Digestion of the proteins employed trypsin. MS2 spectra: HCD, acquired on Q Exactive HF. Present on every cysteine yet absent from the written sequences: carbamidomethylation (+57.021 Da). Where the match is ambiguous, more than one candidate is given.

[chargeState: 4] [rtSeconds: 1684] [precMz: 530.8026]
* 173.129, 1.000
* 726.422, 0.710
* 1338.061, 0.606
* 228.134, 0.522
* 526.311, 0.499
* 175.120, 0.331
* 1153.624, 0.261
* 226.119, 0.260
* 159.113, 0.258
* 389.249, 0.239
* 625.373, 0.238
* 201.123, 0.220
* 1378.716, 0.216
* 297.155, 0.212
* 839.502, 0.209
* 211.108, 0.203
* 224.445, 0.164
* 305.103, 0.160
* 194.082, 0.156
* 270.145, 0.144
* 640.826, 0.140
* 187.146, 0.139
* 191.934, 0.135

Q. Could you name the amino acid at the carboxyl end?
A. Arginine, i.e. R.

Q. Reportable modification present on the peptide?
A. None.

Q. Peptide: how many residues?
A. 19 residues in total.

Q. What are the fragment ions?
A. {"175.120": "y_1+", "389.249": "y_3+", "526.311": "y_4+", "625.373": "y_5+", "726.422": "y_6+", "1153.624": "y_10+", "1378.716": "y_12+", "228.134": "b_2+", "839.502": "b_8+", "211.108": "b_2-NH3+", "297.155": "b_3-H2O+", "173.129": "internal SL-CO", "201.123": "internal SL", "226.119": "internal PQ"}

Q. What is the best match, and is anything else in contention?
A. VQSLSVKPQANELTVHTLR - near certain, 99%

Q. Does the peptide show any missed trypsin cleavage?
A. There are none.

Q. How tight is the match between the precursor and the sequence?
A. Expected m/z 530.8010; deviation +3.0 ppm.

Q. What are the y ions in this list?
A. y1, y3, y4, y5, y6, y10 and y12.

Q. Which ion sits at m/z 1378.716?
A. m/z 1378.716 is identified as y_12+, representing the last 12 residues (PQANELTVHTLR), charge 1+.